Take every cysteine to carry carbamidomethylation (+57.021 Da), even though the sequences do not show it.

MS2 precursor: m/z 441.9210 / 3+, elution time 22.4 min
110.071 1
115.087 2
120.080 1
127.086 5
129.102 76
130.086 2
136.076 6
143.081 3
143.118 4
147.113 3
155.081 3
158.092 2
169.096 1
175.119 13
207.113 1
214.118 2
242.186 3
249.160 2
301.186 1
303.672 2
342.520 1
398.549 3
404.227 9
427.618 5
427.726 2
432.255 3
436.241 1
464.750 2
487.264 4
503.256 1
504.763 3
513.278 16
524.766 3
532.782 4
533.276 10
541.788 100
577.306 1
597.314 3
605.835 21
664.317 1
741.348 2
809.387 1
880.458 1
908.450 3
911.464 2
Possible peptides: {"IKGPGPGRESAVR": "99%"}
PTMs: none | Monoisotopic mass: 1322.7419 Da | Share of listed intensity explained: 60% | Measured neutral mass: 1322.741 Da | Order not fixed by the main ion series: P6-E9, S10-V12
Ions assigned: 127.086 internal GP-CO, 155.081 internal GP, 158.092 y1-NH3, 175.119 y1, 242.186 b2, 342.520 y10+++, 404.227 y12+++, 427.726 y8-NH3++, 432.255 y4, 436.241 y8++, 464.750 y9++, 504.763 y10-NH3++, 513.278 y10++, 532.782 y11-H2O++, 533.276 y11-NH3++, 541.788 y11++, 605.835 y12++, 911.464 y9-NH3

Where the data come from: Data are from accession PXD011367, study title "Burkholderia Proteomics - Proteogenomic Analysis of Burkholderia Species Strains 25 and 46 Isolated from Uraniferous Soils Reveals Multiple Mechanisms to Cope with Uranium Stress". The origin of the sample is Burkholderia sp. H5.7(2011). Recorded for this sample: strain: SRS-46; genome: SAMN08567954; material: cells; treatment: uranyl nitrate; dose: 1000 µM uranium; time: 1 day; medium: 4 M medium with 0.04% yeast extract. Enzymatic digestion was performed using trypsin. Acquisition instrument: Q Exactive.